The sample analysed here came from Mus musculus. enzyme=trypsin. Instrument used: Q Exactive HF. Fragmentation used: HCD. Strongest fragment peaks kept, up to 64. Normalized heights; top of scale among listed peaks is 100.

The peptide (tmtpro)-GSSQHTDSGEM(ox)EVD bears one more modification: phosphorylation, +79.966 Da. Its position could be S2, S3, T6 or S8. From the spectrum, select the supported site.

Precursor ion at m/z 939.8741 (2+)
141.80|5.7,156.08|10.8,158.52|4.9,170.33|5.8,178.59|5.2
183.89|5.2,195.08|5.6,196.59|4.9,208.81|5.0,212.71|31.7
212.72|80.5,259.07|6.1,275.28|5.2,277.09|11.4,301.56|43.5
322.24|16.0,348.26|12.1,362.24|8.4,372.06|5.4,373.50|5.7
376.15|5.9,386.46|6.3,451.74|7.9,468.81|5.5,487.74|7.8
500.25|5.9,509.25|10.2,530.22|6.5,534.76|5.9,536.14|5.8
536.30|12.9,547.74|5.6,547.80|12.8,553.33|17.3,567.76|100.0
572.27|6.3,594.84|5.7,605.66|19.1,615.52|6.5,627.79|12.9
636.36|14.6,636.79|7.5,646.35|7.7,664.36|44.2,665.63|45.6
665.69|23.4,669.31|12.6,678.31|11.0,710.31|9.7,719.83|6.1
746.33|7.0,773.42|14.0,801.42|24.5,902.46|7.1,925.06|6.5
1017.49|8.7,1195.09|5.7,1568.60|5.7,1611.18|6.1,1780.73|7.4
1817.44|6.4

The modified site is S8, giving (tmtpro)-GSSQHTDS(ph)GEM(ox)EVD. The site that agrees with b7^2 at 509.25, b6 at 902.46 and b7 at 1017.49 is S8 and not T6. b3 at 536.30, b4 at 664.36 and b5 at 801.42 can be explained by S8 but not by S3. A modification at S8 accounts for b3 at 536.30, b4 at 664.36 and b5 at 801.42, whereas one at S2 does not.

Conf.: secure, 99%
Peak identities:
- 362.24: b1
- 500.25: b7-H2O^2
- 509.25: b7^2
- 536.30: b3
- 572.27: b9-H3PO4^2
- 636.36: a4
- 636.79: b10-H3PO4^2
- 646.35: b4-H2O
- 664.36: b4
- 710.31: b11-H3PO4^2
- 773.42: a5
- 801.42: b5
- 902.46: b6
- 1017.49: b7